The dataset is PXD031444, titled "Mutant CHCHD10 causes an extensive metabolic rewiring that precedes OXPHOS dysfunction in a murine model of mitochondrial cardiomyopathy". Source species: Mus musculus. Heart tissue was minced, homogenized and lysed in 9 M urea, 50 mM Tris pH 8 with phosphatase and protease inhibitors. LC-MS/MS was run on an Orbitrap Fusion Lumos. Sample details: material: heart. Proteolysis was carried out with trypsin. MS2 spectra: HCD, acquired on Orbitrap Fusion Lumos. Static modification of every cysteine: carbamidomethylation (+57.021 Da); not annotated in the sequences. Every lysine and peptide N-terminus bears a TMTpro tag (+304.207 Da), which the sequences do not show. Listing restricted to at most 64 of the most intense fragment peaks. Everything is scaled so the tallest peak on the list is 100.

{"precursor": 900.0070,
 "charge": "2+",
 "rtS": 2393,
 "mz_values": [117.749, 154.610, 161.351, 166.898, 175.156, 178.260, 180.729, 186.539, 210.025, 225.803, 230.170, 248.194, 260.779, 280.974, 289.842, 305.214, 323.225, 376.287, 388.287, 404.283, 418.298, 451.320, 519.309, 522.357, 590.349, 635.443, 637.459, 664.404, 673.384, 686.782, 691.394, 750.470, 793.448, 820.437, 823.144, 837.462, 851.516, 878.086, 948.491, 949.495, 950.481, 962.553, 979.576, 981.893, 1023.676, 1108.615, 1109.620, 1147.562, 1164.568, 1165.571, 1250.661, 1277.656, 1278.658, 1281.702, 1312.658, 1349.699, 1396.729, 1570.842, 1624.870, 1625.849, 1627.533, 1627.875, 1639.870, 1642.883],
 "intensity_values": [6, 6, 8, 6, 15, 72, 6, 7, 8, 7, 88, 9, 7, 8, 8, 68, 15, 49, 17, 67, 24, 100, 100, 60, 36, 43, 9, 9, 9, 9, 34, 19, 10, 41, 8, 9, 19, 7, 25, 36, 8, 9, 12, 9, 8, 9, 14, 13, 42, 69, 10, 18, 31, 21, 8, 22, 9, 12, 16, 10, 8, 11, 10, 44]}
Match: VDATEQTDLAK
Estimated confidence: confident, 99%
Molecular formula: C65[13C]14H133N15[15N]4O27
Monoisotopic mass: 1797.9969 Da
Precursor error: +1.4 ppm
Matched intensity: 50%
Bonds covered: 10 of 10
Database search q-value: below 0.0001
From protein: Protein disulfide-isomerase A4 (Pdia4, P08003)
Residues: 228-238
Species: Mus musculus
Observed mass: 1797.999 Da
Order not fixed by the main ion series: none
Peak assignments:
305.214  intact tag
376.287  a1
404.283  b1
451.320  y1
519.309  b2
522.357  y2
590.349  b3
635.443  y3
673.384  b4-H2O
691.394  b4
750.470  y4
820.437  b5
851.516  y5
948.491  b6
962.553  y6-NH3
979.576  y6
1108.615  y7
1164.568  b8
1277.656  b9